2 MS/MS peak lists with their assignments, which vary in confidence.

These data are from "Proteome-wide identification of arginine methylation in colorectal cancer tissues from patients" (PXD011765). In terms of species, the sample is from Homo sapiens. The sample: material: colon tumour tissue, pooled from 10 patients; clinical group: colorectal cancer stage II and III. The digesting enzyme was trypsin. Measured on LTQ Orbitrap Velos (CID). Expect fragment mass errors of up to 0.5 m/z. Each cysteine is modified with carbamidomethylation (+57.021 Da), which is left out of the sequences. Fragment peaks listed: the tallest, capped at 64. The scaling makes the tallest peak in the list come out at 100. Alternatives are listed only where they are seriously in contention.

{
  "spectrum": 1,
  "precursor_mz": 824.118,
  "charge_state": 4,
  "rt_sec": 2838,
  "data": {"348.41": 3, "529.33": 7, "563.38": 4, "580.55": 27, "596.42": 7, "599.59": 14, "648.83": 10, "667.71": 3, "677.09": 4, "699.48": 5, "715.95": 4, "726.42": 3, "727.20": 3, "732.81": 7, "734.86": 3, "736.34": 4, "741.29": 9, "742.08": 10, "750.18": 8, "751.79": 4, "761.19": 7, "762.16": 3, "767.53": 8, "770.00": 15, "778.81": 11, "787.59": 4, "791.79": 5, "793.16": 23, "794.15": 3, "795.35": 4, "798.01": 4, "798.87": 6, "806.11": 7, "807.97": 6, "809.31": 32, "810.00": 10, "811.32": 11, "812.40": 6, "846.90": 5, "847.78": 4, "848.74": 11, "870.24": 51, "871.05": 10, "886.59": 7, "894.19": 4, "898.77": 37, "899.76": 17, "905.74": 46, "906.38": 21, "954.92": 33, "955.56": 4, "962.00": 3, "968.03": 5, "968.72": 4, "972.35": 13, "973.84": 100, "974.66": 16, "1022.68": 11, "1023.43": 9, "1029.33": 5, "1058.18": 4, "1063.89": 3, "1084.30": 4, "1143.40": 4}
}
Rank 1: GGNFGFGDSR[Methyl]GGGGNFGPGPGSNFR[Methyl]GGSDGYGSGR [very low]
Measured neutral mass: 3292.443 Da
Peaks accounted for:
973.84  y31 3+ or b31 3+
870.24  y18 2+
905.74  y29 3+
898.77  y19 2+
954.92  y30 3+
580.55  y18 3+
793.16  y16 2+
599.59  y19 3+
972.35  y20 2+
811.32  a9
778.81  b17 2+
1022.68  y32 3+
596.42  y6

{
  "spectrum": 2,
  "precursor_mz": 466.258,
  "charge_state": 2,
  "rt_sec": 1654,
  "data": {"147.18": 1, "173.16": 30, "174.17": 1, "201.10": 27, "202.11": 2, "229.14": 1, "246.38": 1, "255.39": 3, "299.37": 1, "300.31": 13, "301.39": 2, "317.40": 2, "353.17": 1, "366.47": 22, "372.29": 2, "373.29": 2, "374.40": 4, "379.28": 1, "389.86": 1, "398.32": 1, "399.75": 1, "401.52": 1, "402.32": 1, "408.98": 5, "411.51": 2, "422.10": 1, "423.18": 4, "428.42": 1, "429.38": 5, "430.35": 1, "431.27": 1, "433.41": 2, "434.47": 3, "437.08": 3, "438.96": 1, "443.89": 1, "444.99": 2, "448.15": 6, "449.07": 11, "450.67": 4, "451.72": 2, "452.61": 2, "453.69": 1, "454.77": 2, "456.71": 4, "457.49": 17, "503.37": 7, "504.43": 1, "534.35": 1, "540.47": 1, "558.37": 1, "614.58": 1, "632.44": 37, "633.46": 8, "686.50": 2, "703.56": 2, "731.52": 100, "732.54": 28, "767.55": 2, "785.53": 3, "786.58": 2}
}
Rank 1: SLVEEGAVK [high]
PTMs: none; Bonds covered: 6 of 8; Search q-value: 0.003; Measured neutral mass: 930.501 Da
Peaks accounted for:
731.52  y7
632.44  y6
173.16  a2
732.54  y7 M+1
201.10  b2
366.47  y7 2+
457.49  parent-H2O 2+
300.31  b3
633.46  y6 M+1
503.37  y5
429.38  b4
374.40  y4
785.53  b8
686.50  b7
786.58  b8 M+1
504.43  y5 M+1
430.35  b4 M+1